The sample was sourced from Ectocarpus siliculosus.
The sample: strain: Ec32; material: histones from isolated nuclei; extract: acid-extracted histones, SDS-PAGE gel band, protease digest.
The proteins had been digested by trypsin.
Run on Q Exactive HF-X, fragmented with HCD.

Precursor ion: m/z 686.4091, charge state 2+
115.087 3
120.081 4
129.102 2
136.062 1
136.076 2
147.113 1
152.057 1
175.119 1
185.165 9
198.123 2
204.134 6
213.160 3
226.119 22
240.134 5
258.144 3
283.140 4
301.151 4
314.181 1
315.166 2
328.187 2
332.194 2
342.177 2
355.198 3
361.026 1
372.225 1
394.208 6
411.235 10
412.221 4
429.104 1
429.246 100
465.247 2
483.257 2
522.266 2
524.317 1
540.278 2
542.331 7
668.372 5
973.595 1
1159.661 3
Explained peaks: 129.102 -> y1-H2O; 147.113 -> y1; 185.165 -> a2; 213.160 -> b2; 258.144 -> y2-H2O; 328.187 -> b3; 973.595 -> y9; 1159.661 -> y11
Candidate: LVDASTVLALLEK (fairly confident)
Modified residues: none
Theoretical neutral mass: 1370.8021 Da
Precursor error: +1.1 ppm
Matched intensity: 11%
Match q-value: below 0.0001
Protein: N/a (Esi_0046_0098, D7G1Y4)
Residues whose order the peaks leave open: L1-V2, S5-E12